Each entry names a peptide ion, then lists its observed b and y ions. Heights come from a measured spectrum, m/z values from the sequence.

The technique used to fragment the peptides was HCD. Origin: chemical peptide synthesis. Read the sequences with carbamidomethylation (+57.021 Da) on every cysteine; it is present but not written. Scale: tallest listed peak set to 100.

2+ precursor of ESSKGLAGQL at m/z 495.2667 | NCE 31
m/z 132.102 intensiteit 100 = y1, m/z 217.082 intensiteit 9 = b2, m/z 260.160 intensiteit 11 = y2, m/z 317.182 intensiteit 8 = y3, m/z 365.690 intensiteit 4 = b8^2,
m/z 388.219 intensiteit 5 = y4, m/z 432.209 intensiteit 4 = b4, m/z 489.230 intensiteit 8 = b5, m/z 602.314 intensiteit 21 = b6, m/z 673.352 intensiteit 20 = b7,
m/z 686.420 intensiteit 4 = y7, m/z 730.373 intensiteit 31 = b8, m/z 773.452 intensiteit 16 = y8, m/z 858.432 intensiteit 24 = b9, m/z 860.484 intensiteit 6 = y9

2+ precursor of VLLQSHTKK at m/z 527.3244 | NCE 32
m/z 147.113 intensiteit 43 = y1, m/z 213.160 intensiteit 72 = b2, m/z 275.208 intensiteit 7 = y2, m/z 326.244 intensiteit 8 = b3, m/z 364.706 intensiteit 5 = y6^2,
m/z 376.255 intensiteit 11 = y3, m/z 421.248 intensiteit 52 = y7^2, m/z 454.302 intensiteit 2 = b4, m/z 477.790 intensiteit 48 = y8^2, m/z 513.314 intensiteit 10 = y4,
m/z 541.334 intensiteit 2 = b5, m/z 600.346 intensiteit 35 = y5, m/z 678.393 intensiteit 3 = b6, m/z 728.405 intensiteit 44 = y6, m/z 779.441 intensiteit 7 = b7,
m/z 841.489 intensiteit 100 = y7, m/z 907.536 intensiteit 5 = b8, m/z 954.573 intensiteit 13 = y8

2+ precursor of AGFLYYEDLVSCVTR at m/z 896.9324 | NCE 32
m/z 175.119 intensiteit 12 = y1, m/z 276.134 intensiteit 100 = b3, m/z 276.167 intensiteit 11 = y2, m/z 375.235 intensiteit 6 = y3, m/z 389.218 intensiteit 27 = b4,
m/z 535.266 intensiteit 13 = y4, m/z 552.282 intensiteit 12 = b5, m/z 622.298 intensiteit 57 = y5, m/z 715.345 intensiteit 3 = b6, m/z 721.366 intensiteit 31 = y6,
m/z 834.450 intensiteit 33 = y7, m/z 844.388 intensiteit 2 = b7, m/z 949.477 intensiteit 37 = y8, m/z 959.415 intensiteit 3 = b8, m/z 1078.520 intensiteit 52 = y9,
m/z 1241.583 intensiteit 80 = y10, m/z 1404.646 intensiteit 52 = y11, m/z 1517.730 intensiteit 5 = y12

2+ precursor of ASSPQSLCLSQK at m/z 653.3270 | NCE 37
m/z 147.113 intensiteit 27 = y1, m/z 159.076 intensiteit 11 = b2, m/z 275.171 intensiteit 17 = y2, m/z 362.203 intensiteit 64 = y3, m/z 374.705 intensiteit 1 = y6^2,
m/z 475.287 intensiteit 27 = y4, m/z 482.250 intensiteit 2 = y8^2, m/z 530.776 intensiteit 73 = y9^2, m/z 558.252 intensiteit 3 = b6, m/z 574.292 intensiteit 4 = y10^2,
m/z 635.318 intensiteit 51 = y5, m/z 671.336 intensiteit 6 = b7, m/z 748.402 intensiteit 26 = y6, m/z 835.434 intensiteit 100 = y7, m/z 963.493 intensiteit 28 = y8,
m/z 1060.546 intensiteit 29 = y9, m/z 1147.578 intensiteit 4 = y10

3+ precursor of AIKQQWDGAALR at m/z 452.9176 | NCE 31
m/z 175.119 intensiteit 23 = y1, m/z 185.128 intensiteit 15 = b2, m/z 288.203 intensiteit 9 = y2, m/z 313.223 intensiteit 2 = b3, m/z 359.240 intensiteit 26 = y3,
m/z 430.277 intensiteit 15 = y4, m/z 441.282 intensiteit 8 = b4, m/z 487.299 intensiteit 100 = y5, m/z 522.765 intensiteit 1 = y9^2, m/z 586.812 intensiteit 47 = y10^2,
m/z 602.326 intensiteit 74 = y6, m/z 643.354 intensiteit 4 = y11^2, m/z 788.405 intensiteit 17 = y7, m/z 916.464 intensiteit 15 = y8, m/z 1044.522 intensiteit 8 = y9

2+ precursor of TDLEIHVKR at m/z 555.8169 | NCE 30
m/z 175.119 intensiteit 28 = y1, m/z 217.082 intensiteit 30 = b2, m/z 270.174 intensiteit 3 = y4^2, m/z 303.214 intensiteit 15 = y2, m/z 326.716 intensiteit 18 = y5^2,
m/z 330.166 intensiteit 20 = b3, m/z 391.238 intensiteit 11 = y6^2, m/z 402.282 intensiteit 22 = y3, m/z 447.780 intensiteit 100 = y7^2, m/z 459.209 intensiteit 38 = b4,
m/z 505.293 intensiteit 22 = y8^2, m/z 539.341 intensiteit 83 = y4, m/z 572.293 intensiteit 5 = b5, m/z 652.425 intensiteit 65 = y5, m/z 709.352 intensiteit 27 = b6,
m/z 781.468 intensiteit 53 = y6, m/z 808.420 intensiteit 7 = b7, m/z 894.552 intensiteit 26 = y7, m/z 1009.579 intensiteit 5 = y8

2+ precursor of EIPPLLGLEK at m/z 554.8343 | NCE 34
m/z 147.113 intensiteit 5 = y1, m/z 243.134 intensiteit 4 = b2, m/z 276.155 intensiteit 2 = y2, m/z 385.245 intensiteit 22 = y7^2, m/z 433.771 intensiteit 100 = y8^2,
m/z 446.261 intensiteit 5 = y4, m/z 559.345 intensiteit 8 = y5, m/z 672.429 intensiteit 6 = y6, m/z 720.429 intensiteit 8 = b7, m/z 769.482 intensiteit 40 = y7,
m/z 866.535 intensiteit 34 = y8

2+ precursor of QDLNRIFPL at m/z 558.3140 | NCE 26
m/z 132.102 intensiteit 4 = y1, m/z 229.155 intensiteit 100 = y2, m/z 244.093 intensiteit 6 = b2, m/z 370.706 intensiteit 2 = b6^2, m/z 376.223 intensiteit 21 = y3,
m/z 436.771 intensiteit 3 = y7^2, m/z 444.240 intensiteit 4 = b7^2, m/z 492.767 intensiteit 6 = b8^2, m/z 627.321 intensiteit 2 = b5, m/z 740.405 intensiteit 12 = b6,
m/z 759.451 intensiteit 8 = y6, m/z 872.535 intensiteit 44 = y7, m/z 887.473 intensiteit 69 = b7, m/z 987.562 intensiteit 4 = y8

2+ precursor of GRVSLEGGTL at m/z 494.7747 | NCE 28
m/z 132.102 intensiteit 100 = y1, m/z 214.130 intensiteit 5 = b2, m/z 233.150 intensiteit 37 = y2, m/z 290.171 intensiteit 3 = y3, m/z 313.198 intensiteit 3 = b3,
m/z 321.682 intensiteit 5 = b6^2, m/z 347.193 intensiteit 2 = y4, m/z 350.193 intensiteit 6 = b7^2, m/z 378.704 intensiteit 8 = b8^2, m/z 400.230 intensiteit 6 = b4,
m/z 429.227 intensiteit 20 = b9^2, m/z 476.235 intensiteit 6 = y5, m/z 513.314 intensiteit 29 = b5, m/z 642.357 intensiteit 84 = b6, m/z 699.378 intensiteit 41 = b7,
m/z 756.400 intensiteit 95 = b8, m/z 857.448 intensiteit 97 = b9

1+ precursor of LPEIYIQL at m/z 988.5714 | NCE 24
m/z 211.144 intensiteit 2 = b2, m/z 260.160 intensiteit 6 = y2, m/z 340.187 intensiteit 16 = b3, m/z 373.245 intensiteit 3 = y3, m/z 453.271 intensiteit 19 = b4,
m/z 536.308 intensiteit 9 = y4, m/z 616.334 intensiteit 71 = b5, m/z 649.392 intensiteit 7 = y5, m/z 729.418 intensiteit 100 = b6, m/z 778.435 intensiteit 1 = y6,
m/z 857.477 intensiteit 63 = b7, m/z 875.487 intensiteit 8 = y7

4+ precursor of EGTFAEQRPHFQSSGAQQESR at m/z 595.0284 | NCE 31
m/z 175.119 intensiteit 15 = y1, m/z 187.071 intensiteit 5 = b2, m/z 260.130 intensiteit 2 = y4^2, m/z 262.151 intensiteit 51 = y2, m/z 288.119 intensiteit 2 = b3,
m/z 324.159 intensiteit 3 = y5^2, m/z 391.194 intensiteit 60 = y3, m/z 519.252 intensiteit 100 = y4, m/z 577.273 intensiteit 6 = b10^2, m/z 612.784 intensiteit 3 = y11^2,
m/z 624.630 intensiteit 2 = y16^3, m/z 647.311 intensiteit 29 = y5, m/z 648.309 intensiteit 12 = y17^3, m/z 650.807 intensiteit 7 = b11^2, m/z 697.331 intensiteit 13 = y18^3,
m/z 714.836 intensiteit 8 = b12^2, m/z 718.348 intensiteit 5 = y6, m/z 731.014 intensiteit 6 = y19^3, m/z 750.021 intensiteit 5 = y20^3, m/z 758.352 intensiteit 18 = b13^2,
m/z 775.369 intensiteit 20 = y7, m/z 801.868 intensiteit 2 = b14^2, m/z 807.890 intensiteit 16 = y14^2, m/z 830.379 intensiteit 18 = b15^2, m/z 862.401 intensiteit 4 = y8,
m/z 865.898 intensiteit 23 = b16^2, m/z 919.427 intensiteit 3 = b8, m/z 929.927 intensiteit 4 = b17^2, m/z 936.441 intensiteit 3 = y16^2, m/z 949.433 intensiteit 6 = y9,
m/z 971.959 intensiteit 3 = y17^2, m/z 1153.538 intensiteit 2 = b10